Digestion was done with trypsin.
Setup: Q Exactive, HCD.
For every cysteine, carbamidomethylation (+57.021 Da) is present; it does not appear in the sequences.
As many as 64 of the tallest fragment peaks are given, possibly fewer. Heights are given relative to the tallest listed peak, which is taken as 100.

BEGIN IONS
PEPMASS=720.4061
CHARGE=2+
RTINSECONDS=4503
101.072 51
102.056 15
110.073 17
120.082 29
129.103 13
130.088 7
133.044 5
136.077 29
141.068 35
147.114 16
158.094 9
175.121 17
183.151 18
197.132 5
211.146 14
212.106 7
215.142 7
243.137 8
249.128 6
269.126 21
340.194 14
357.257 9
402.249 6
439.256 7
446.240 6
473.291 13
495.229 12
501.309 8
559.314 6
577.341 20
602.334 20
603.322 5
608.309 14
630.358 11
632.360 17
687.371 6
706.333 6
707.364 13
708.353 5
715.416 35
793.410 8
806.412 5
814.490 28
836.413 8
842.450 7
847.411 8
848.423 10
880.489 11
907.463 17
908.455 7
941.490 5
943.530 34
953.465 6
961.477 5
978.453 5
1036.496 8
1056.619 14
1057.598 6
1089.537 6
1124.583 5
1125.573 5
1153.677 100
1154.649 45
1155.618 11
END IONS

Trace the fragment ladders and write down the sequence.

Precursor record: m/z 720.4061 | charge 2+ | neutral mass 1438.798 Da.

y series (read from the C-terminus; start 19.018, water plus a proton):
y1 175.121: +156.103 = R
y3 402.249: +227.128 = a mass that would fit A + R, or L/I + N, or Q + V
y4 473.291: +71.042 = A
y5 602.334: +129.043 = E
y6 715.416: +113.082 = L/I
y7 814.490: +99.074 = V
y8 943.530: +129.040 = E
y9 1056.619: +113.089 = L/I
y10 1153.677: +97.058 = P
Delta mass, final y ion to intact peptide (MH+): 286.13 = residues not identified by this step

Result: {286.13}PLEVLEA{227.128}R, incomplete where a mass is shown. Any L could be I.

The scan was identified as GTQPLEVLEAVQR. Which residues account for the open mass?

- GTQ: calculated 286.128, observed 286.13
- VQ: calculated 227.127, observed 227.128
Total: 1438.778 Da calculated, 1438.798 Da from the precursor.

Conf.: near certain
Fragment ions: 1153.677 is y10; 101.072 is imm. Q; 715.416 is y6; 141.068 is b2-H2O; 943.530 is y8; 814.490 is y7; 269.126 is b3-H2O; 602.334 is y5; 577.341 is y10++; 183.151 is internal PL-CO; 175.121 is y1; 632.360 is y11-H2O++; 102.056 is imm. E; 340.194 is internal PLE; 211.146 is internal PL; 1056.619 is y9; 608.309 is b6-H2O; 473.291 is y4; 158.094 is y1-NH3; 243.137 is internal LE; 215.142 is internal LE-CO; 402.249 is y3; 708.353 is b7-NH3